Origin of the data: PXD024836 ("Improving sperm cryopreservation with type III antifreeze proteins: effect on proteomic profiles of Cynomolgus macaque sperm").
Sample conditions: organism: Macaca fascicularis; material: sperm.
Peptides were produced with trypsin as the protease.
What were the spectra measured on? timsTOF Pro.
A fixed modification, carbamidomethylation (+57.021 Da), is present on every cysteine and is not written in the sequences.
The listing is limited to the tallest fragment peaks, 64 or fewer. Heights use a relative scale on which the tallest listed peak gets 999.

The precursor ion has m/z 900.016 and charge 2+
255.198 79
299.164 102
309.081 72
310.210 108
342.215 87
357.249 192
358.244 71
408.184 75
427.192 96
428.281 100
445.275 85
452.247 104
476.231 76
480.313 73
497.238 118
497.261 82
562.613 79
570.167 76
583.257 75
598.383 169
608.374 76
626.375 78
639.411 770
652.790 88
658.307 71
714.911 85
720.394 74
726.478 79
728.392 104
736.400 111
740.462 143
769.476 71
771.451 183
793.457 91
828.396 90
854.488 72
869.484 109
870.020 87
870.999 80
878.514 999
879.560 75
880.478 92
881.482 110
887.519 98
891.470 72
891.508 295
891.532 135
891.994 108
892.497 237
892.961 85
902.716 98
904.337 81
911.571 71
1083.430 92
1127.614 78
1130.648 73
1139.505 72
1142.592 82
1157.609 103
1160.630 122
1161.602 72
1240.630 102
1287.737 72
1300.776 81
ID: not identified
Neutral mass: 1798.017 Da